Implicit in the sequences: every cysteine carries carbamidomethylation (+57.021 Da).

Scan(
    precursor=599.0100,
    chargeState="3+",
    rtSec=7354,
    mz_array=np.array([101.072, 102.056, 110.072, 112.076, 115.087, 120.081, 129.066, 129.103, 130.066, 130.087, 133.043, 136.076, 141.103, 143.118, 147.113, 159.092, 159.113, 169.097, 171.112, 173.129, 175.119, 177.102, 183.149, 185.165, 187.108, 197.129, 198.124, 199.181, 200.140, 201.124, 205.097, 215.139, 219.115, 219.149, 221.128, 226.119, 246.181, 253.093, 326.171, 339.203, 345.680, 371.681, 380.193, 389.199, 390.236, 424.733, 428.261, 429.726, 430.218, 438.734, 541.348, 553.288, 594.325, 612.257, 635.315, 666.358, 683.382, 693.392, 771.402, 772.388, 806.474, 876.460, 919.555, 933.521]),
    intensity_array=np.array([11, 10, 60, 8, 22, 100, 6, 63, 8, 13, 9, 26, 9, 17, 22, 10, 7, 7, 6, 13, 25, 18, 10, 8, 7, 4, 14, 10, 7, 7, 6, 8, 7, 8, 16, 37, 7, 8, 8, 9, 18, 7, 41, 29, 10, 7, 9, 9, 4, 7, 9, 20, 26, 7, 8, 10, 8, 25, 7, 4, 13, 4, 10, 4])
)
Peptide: PQLVDHSVLLVGFGSVK
Confidence: 99%
Competing matches: -
Calculated monoisotopic mass: 1794.0040 Da
Mass error: +2.3 ppm
Matched intensity: 62%
Cleavages seen: 12 of 16
Source protein: Cathepsin W (CTSW, P56202)
Position in protein: 286-302
Species: Homo sapiens
Measured neutral mass: 1794.008 Da
Order not shown by the fragments: P1-Q2, V4-D5, G12-F13, G14-S15
Peak assignments: 147.11 [y1], 246.18 [y2], 390.24 [y4], 594.33 [y6], 693.39 [y7], 806.47 [y8], 919.56 [y9], 226.12 [b2], 339.20 [b3], 553.29 [b5], 345.68 [b6++], 389.20 [b7++], 876.46 [b8], 438.73 [b8++], 129.10 [y1-H2O], 130.09 [y1-NH3], 187.11 [y4-NH3++], 380.19 [b7-H2O++], 429.73 [b8-H2O++], 430.22 [b8-NH3++], 198.12 [a2], 177.10 [internal GF-CO], 205.10 [internal GF], 253.09 [internal DH], 101.07 [immonium Q], 110.07 [immonium H], 120.08 [immonium F]

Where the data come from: The biological source of the sample is Homo sapiens. Experimental condition: material: peripheral blood mononuclear cells; treatment: inflammatory stimulation; extract: nuclear proteins; method: Q Exactive LC-MS/MS. Note that fragmentation was by HCD.